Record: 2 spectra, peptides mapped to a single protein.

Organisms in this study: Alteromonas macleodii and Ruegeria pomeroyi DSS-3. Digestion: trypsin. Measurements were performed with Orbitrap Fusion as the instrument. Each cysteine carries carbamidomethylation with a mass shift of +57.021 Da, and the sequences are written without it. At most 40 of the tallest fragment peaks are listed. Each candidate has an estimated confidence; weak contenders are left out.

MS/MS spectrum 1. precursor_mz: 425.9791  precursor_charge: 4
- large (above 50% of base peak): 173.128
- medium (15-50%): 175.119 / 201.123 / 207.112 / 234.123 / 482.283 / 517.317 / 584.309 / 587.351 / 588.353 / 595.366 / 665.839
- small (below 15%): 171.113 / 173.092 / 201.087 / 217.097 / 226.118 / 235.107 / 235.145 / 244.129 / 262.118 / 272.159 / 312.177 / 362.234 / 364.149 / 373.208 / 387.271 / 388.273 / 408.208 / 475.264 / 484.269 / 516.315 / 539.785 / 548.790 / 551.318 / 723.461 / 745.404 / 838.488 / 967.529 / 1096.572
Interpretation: TVAVYAEEDKLGLHR (99%)
Assignments: 175.119 = y1 | 312.177 = y2 | 482.283 = y4 | 595.366 = y5 | 723.461 = y6 | 362.234 = y6(2+) | 838.488 = y7 | 967.529 = y8 | 484.269 = y8(2+) | 1096.572 = y9 | 548.790 = y9(2+) | 584.309 = y10(2+) | 665.839 = y11(2+) | 201.123 = b2 | 272.159 = b3 | 475.264 = y8-H2O(2+) | 539.785 = y9-H2O(2+) | 173.128 = a2 | 171.113 = VA internal | 173.092 = AE-CO internal | 201.087 = AE internal | 207.112 = YA-CO internal | 235.107 = YA internal | 244.129 = DK internal | 364.149 = YAE internal

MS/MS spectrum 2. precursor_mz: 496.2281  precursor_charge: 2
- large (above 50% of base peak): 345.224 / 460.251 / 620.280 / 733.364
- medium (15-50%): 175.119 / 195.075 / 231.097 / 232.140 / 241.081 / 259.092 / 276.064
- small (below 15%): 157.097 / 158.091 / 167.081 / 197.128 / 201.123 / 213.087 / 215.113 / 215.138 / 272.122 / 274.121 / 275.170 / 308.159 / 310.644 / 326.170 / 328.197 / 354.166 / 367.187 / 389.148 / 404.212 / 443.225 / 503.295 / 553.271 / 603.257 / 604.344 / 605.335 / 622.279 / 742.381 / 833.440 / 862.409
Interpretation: EELCDLGR (99%)
Assignments: 175.119 = y1 | 232.140 = y2 | 345.224 = y3 | 460.251 = y4 | 620.280 = y5 | 310.644 = y5(2+) | 733.364 = y6 | 367.187 = y6(2+) | 862.409 = y7 | 259.092 = b2 | 158.091 = y1-NH3 | 215.113 = y2-NH3 | 328.197 = y3-NH3 | 443.225 = y4-NH3 | 603.257 = y5-NH3 | 241.081 = b2-H2O | 354.166 = b3-H2O | 231.097 = a2 | 274.121 = LC internal | 276.064 = CD internal | 389.148 = LCD internal

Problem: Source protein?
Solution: Pyruvate carboxylase (pyc, Q5LU87, Ruegeria pomeroyi).

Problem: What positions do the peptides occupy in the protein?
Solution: TVAVYAEEDKLGLHR (30-44), EELCDLGR (256-263).

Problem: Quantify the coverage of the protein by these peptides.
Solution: They cover 23 of 1145 residues (2%).